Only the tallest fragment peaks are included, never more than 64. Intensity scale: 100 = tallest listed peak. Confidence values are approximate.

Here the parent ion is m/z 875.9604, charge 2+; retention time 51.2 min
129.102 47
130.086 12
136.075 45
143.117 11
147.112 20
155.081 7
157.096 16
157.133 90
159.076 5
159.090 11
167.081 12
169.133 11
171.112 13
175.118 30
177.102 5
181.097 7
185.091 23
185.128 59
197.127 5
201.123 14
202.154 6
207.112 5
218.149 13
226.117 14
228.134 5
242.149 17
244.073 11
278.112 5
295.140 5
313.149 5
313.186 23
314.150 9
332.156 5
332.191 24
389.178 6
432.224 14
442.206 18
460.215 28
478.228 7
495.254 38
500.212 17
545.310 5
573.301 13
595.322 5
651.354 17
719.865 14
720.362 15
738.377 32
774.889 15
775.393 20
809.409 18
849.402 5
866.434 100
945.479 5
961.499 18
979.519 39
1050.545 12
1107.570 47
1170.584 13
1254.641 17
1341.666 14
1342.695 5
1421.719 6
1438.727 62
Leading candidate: ALQPSFGAIGASGVYNAK
Estimated confidence: 99%
Mods: none; Theoretical neutral mass: 1749.9050 Da; Error: +0.7 ppm; Share of listed intensity explained: 83%; Bonds covered: 14 of 17; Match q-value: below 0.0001; Order not shown by the fragments: A1-L2, S12-V14
Peak labels:
129.102,y1-H2O
130.086,y1-NH3
136.075,imm Y
143.117,IG-CO internal
147.112,y1
157.096,GV internal
157.133,a2
159.076,AS internal
167.081,PS-H2O internal
171.112,IG internal
185.091,PS internal
185.128,b2
201.123,y2-NH3
218.149,y2
226.117,QP internal
242.149,LQ internal
278.112,YN internal
295.140,QPS-H2O internal
313.149,QPS internal
313.186,b3
314.150,PSF-H2O internal
332.156,PSF internal
332.191,y3
389.178,PSFG internal
460.215,QPSF internal
478.228,y4-NH3
495.254,y4
573.301,PSFGAI internal
719.865,y15(2+)
720.362,y7-H2O
738.377,y7
774.889,y16-H2O(2+)
775.393,y16-H2O(2+) M+1
809.409,y8
849.402,y9-NH3
866.434,y9
961.499,y10-H2O
979.519,y10
1050.545,y11
1107.570,y12
1254.641,y13
1341.666,y14
1438.727,y15

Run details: In terms of species, the sample is from Phaeodactylum tricornutum. The sample: material: cells. The protease used was trypsin. Spectrometer: Q Exactive Plus.